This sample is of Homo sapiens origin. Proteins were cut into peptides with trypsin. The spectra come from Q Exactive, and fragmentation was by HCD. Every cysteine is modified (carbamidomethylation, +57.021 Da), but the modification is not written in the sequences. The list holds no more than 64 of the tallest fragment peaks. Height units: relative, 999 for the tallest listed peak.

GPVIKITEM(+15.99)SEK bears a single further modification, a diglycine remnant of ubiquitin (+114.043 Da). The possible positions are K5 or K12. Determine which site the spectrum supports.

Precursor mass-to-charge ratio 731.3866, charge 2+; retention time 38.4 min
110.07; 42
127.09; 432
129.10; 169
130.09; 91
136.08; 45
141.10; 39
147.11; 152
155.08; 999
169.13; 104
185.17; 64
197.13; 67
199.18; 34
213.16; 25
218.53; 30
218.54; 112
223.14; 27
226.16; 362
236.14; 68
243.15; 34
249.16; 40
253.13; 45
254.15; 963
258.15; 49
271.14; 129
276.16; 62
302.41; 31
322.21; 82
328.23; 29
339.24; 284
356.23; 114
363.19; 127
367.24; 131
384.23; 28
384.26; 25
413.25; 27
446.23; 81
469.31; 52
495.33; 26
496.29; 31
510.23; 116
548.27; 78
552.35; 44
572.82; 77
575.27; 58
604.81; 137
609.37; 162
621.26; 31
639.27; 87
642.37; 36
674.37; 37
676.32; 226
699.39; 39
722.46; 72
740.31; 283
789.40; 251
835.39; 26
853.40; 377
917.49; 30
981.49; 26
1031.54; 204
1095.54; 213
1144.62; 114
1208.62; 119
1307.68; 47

With the modification at K5, the peptide reads GPVIK(+114.04)ITEM(+15.99)SEK. The modification must be on K5, not on K12, to fit b5 at 609.37, y6 at 740.31 and y7 at 853.40.

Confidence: near certain
Ion assignments: 155.08 = b2; 254.15 = b3; 127.09 = a2; 853.40 = y7; 226.16 = a3; 339.24 = a4; 740.31 = y6; 789.40 = y7-CH4SO; 676.32 = y6-CH4SO; 1095.54 = y8; 1031.54 = y8-CH4SO; 129.10 = y1-H2O; 609.37 = b5; 147.11 = y1; 604.81 = y9(2+); 367.24 = b4; 363.19 = y3; 1208.62 = y9; 510.23 = y4; 356.23 = internal IK(+114.04); 1144.62 = y9-CH4SO; 169.13 = internal PV-CO; 130.09 = y1-NH3; 639.27 = y5; 446.23 = y4-CH4SO; 548.27 = y8(2+); 572.82 = y9-CH4SO(2+); 722.46 = b6; 236.14 = b3-H2O; 197.13 = internal PV; 185.17 = internal VI-CO; 276.16 = y2; 575.27 = y5-CH4SO; 469.31 = internal IK(+114.04)I; 258.15 = y2-H2O; 1307.68 = y10; 552.35 = internal PVIK(+114.04); 699.39 = prec-CH4SO(2+); 621.26 = y5-H2O; 328.23 = internal IK(+114.04)-CO; 835.39 = y7-H2O; 213.16 = internal VI